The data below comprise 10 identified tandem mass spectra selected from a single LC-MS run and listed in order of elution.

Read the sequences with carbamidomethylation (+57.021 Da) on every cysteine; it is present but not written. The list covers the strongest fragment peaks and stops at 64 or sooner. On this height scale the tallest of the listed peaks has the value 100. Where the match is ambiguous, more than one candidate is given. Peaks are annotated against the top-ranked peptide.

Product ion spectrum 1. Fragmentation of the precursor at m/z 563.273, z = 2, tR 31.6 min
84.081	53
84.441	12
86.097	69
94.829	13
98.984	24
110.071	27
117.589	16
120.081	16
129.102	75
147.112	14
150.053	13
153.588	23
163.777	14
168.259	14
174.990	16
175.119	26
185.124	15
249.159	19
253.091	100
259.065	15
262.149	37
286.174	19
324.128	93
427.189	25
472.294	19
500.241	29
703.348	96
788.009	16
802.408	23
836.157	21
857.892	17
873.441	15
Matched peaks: 110.071 [immonium H] | 175.119 [y1] | 253.091 [b2] | 324.128 [b3] | 703.348 [y6] | 802.408 [y7] | 873.441 [y8]
Interpretation: DHAVPSWTGR 90%
Molecular formula: C49H72N16O15
Cleavages seen: 4 of 9
Observed mass: 1124.531 Da

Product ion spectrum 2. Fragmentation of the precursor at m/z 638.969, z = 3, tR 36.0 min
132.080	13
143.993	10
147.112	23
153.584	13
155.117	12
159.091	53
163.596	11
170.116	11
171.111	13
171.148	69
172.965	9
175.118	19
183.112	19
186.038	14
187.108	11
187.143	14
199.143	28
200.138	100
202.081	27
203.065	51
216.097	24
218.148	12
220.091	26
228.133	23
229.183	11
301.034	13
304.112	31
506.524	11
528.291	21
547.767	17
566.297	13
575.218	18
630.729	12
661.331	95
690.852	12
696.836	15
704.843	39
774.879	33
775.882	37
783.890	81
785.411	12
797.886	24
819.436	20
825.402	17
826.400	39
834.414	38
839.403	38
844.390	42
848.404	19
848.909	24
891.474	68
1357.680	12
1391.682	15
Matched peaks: 159.091 [immonium W] | 200.138 [a2] | 202.081 [y2-H2O] | 203.065 [y2-NH3] | 216.097 [int TN] | 220.091 [y2] | 228.133 [b2] | 304.112 [y3-NH3] | 528.291 [b5] | 661.331 [b13 2+] | 704.843 [b14 2+] | 797.886 [b15 2+] | 839.403 [b16-H2O 2+] | 844.390 [y16 2+] | 848.404 [b16 2+] | 848.909 [b16 2+ M+1] | 1391.682 [b14-NH3]
Interpretation: NISGRPPRPGSSDSWTNS 90%
Molecular formula: C79H123N27O29
Cleavages seen: 6 of 17
Observed mass: 1913.885 Da

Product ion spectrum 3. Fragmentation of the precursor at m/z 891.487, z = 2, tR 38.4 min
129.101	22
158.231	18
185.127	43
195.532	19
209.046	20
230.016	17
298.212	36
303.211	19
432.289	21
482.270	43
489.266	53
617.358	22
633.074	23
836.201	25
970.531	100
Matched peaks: 129.101 [y1-H2O] | 185.127 [b2] | 298.212 [b3] | 482.270 [int PAANK] | 489.266 [y5] | 617.358 [y6] | 970.531 [y10]
Interpretation: ALLAGGESLPAANKPASSK 90%
Molecular formula: C77H132N22O26
Cleavages seen: 5 of 18
Observed mass: 1780.959 Da

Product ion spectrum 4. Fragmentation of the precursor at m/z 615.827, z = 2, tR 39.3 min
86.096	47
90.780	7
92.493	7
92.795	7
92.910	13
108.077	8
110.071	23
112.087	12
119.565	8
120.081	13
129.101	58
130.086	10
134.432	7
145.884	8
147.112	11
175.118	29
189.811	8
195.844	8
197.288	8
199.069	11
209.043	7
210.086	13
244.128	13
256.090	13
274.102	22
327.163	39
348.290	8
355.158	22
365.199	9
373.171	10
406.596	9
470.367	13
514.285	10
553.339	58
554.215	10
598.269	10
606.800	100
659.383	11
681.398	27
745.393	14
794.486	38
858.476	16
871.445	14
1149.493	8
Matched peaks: 86.096 [immonium L/I] | 112.087 [immonium R-NH3] | 175.118 [y1] | 199.069 [b2-H2O] | 244.128 [int SGV] | 256.090 [b3-H2O] | 274.102 [b3] | 355.158 [b4-H2O] | 373.171 [b4] | 553.339 [y5-CH4SO] | 681.398 [y6-CH4SO] | 745.393 [y6] | 794.486 [y7-CH4SO] | 858.476 [y7]
Interpretation: ESGVLQPVM[Oxidation]VR 90%
Molecular formula: C52H91N15O17S
Cleavages seen: 4 of 10
Observed mass: 1229.639 Da

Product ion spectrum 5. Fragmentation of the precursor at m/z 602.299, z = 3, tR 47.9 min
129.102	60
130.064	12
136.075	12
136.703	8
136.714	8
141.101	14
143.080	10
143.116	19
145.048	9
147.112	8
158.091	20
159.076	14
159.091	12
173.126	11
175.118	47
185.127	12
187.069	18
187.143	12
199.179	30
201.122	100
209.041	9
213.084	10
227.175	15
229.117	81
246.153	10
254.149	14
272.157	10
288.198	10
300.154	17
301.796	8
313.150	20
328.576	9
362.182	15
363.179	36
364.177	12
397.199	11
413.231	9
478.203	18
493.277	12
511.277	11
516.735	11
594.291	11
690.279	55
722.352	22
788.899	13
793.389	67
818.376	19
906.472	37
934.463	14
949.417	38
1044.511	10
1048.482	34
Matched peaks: 158.091 [y1-NH3] | 159.076 [int AS] | 175.118 [y1] | 201.122 [a2] | 213.084 [int PD] | 229.117 [b2] | 254.149 [int ATV-H2O] | 272.157 [int ATV] | 300.154 [int EVA] | 363.179 [y3] | 478.203 [y4] | 690.279 [y6] | 788.899 [y15 2+] | 818.376 [y7] | 949.417 [y8] | 1048.482 [y9]
Interpretation: VEVASATVVMKPDDGMR 99%
Molecular formula: C75H129N21O26S2
Cleavages seen: 8 of 16
Observed mass: 1803.875 Da

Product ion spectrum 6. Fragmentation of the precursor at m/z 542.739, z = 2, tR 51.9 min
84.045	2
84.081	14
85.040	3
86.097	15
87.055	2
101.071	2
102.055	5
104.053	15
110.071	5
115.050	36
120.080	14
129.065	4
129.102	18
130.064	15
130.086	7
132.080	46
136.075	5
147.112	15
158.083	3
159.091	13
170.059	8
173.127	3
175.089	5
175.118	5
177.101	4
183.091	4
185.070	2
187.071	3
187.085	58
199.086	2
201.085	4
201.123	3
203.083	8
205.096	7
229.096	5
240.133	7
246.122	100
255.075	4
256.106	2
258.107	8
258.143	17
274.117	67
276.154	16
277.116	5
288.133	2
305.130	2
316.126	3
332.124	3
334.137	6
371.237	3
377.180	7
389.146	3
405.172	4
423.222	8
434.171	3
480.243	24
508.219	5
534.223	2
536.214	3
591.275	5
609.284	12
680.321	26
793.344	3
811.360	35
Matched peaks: 84.045 [immonium E-H2O] | 84.081 [immonium K-NH3] | 102.055 [immonium E] | 104.053 [immonium M] | 120.080 [immonium F] | 129.102 [y1-H2O] | 130.086 [y1-NH3] | 147.112 [y1] | 159.091 [immonium W] | 175.089 [int MA-CO] | 177.101 [int GF-CO] | 187.071 [int EG] | 201.085 [int AE] | 203.083 [int MA] | 205.096 [int GF] | 246.122 [a2] | 256.106 [b2-H2O] | 258.107 [int AEG] | 258.143 [y2-H2O] | 274.117 [b2] | 276.154 [y2] | 277.116 [int FE] | 316.126 [int EGF-H2O] | 332.124 [int MAE] | 334.137 [int EGF] | 389.146 [int MAEG] | 405.172 [int AEGF] | 423.222 [y3] | 480.243 [y4] | 534.223 [precursor-NH3 2+] | 591.275 [y5-H2O] | 609.284 [y5] | 680.321 [y6] | 793.344 [y7-H2O] | 811.360 [y7]
Interpretation: SWMAEGFEK 99%
Molecular formula: C49H69N11O15S
Cleavages seen: 7 of 8
Observed mass: 1083.463 Da

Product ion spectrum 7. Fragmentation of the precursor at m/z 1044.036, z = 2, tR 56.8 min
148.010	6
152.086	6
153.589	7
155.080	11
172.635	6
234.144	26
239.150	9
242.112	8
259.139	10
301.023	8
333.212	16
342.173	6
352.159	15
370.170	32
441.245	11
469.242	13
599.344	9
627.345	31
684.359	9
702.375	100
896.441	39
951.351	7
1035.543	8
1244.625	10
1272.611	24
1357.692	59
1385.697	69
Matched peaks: 155.080 [int PG] | 234.144 [y2] | 239.150 [b2-NH3] | 242.112 [int PGS] | 333.212 [y3] | 370.170 [int PGSQ] | 599.344 [a5] | 627.345 [b5] | 684.359 [y7-H2O] | 702.375 [y7] | 896.441 [b8] | 1244.625 [a11] | 1272.611 [b11] | 1385.697 [b12]
Interpretation: VRIEEPGDTQFLPGSQVSK 90%
Molecular formula: C91H147N25O31
Cleavages seen: 6 of 18
Observed mass: 2086.057 Da

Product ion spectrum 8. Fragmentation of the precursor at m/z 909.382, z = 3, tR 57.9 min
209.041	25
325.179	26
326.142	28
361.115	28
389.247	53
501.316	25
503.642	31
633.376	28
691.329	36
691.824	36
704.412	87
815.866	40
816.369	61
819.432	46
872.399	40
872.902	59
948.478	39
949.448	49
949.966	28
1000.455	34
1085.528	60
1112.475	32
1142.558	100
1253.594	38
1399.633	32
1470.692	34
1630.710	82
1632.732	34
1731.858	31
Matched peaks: 326.142 [b4-H2O] | 361.115 [int CAE] | 389.247 [y3] | 633.376 [y5] | 691.329 [y12-H2O 2+] | 691.824 [y12-NH3 2+] | 704.412 [y6] | 815.866 [y14 2+] | 816.369 [y14 2+ M+1] | 819.432 [y7] | 872.399 [y15 2+] | 872.902 [y15 2+ M+1] | 948.478 [y8] | 1085.528 [y9] | 1142.558 [y10] | 1253.594 [y11-NH3] | 1470.692 [y13] | 1630.710 [y14]
Interpretation: AGTNCCTM[Oxidation]AICAEQGHEDAMLTIR 90%
Molecular formula: C106H176N34O40S5
Cleavages seen: 10 of 23
Observed mass: 2725.124 Da

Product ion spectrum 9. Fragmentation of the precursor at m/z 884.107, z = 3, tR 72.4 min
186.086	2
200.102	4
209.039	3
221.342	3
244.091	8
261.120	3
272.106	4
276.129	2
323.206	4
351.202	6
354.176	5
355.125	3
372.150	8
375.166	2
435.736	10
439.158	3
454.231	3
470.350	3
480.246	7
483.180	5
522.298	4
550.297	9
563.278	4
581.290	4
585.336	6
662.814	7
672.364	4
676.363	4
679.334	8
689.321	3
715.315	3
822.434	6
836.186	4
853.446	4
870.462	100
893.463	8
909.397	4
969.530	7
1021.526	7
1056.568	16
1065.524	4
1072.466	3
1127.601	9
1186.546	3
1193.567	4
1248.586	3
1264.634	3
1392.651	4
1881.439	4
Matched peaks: 200.102 [b3] | 244.091 [int QD] | 351.202 [int PGPV] | 354.176 [b5] | 372.150 [int QQD] | 435.736 [y8 2+] | 454.231 [int PTSPA] | 480.246 [int PGPVE] | 522.298 [a7] | 550.297 [b7] | 581.290 [int PGPVET] | 585.336 [y5] | 672.364 [y6] | 679.334 [b8] | 853.446 [y8-NH3] | 870.462 [y8] | 893.463 [b10] | 969.530 [y9] | 1021.526 [b11] | 1056.568 [y10] | 1127.601 [y11] | 1392.651 [b14]
Interpretation: AGAPGPVETIQQDQMASVPTSPAIER 99%
Molecular formula: C112H184N32O40S
Cleavages seen: 13 of 25
Observed mass: 2649.299 Da

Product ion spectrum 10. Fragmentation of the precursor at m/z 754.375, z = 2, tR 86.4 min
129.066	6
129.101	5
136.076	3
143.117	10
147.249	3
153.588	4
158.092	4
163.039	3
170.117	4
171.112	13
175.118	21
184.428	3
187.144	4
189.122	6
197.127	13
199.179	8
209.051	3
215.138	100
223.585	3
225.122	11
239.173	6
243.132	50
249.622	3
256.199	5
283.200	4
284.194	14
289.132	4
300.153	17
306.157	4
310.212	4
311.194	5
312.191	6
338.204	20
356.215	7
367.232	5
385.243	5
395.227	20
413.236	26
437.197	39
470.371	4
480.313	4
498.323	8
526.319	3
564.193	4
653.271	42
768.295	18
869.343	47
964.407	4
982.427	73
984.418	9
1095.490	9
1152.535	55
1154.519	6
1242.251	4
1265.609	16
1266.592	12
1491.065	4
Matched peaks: 143.117 [int IG-CO] | 158.092 [y1-NH3] | 171.112 [int IG] | 175.118 [y1] | 215.138 [a2] | 225.122 [b2-H2O] | 243.132 [b2] | 284.194 [int IIG] | 289.132 [y2-NH3] | 306.157 [y2] | 338.204 [b3-H2O] | 356.215 [b3] | 385.243 [a4] | 395.227 [b4-H2O] | 413.236 [b4] | 437.197 [y3] | 498.323 [a5] | 526.319 [b5] | 653.271 [y5] | 768.295 [y6] | 869.343 [y7] | 964.407 [y8-H2O] | 982.427 [y8] | 1152.535 [y10] | 1265.609 [y11]
Interpretation: EIIGILTDTDMMR 99%
Molecular formula: C63H110N16O22S2
Cleavages seen: 10 of 12
Observed mass: 1506.735 Da

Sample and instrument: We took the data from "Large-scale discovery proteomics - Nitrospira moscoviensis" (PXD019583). The specimen is from Nitrospira moscoviensis. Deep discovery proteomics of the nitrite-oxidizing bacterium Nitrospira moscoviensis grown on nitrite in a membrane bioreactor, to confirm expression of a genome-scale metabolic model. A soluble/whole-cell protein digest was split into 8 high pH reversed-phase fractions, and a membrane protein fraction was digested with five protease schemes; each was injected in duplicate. Sample conditions: run type: fraction series; strain: M-1; genome: NZ_CP011801.1; material: cells; medium: NOB mineral salts medium with nitrite; setting: membrane bioreactor, steady state; extract: soluble protein fraction, high pH reversed-phase fractionated; fraction: high pH fraction 4. The protease used was trypsin. Instrument used: Q Exactive.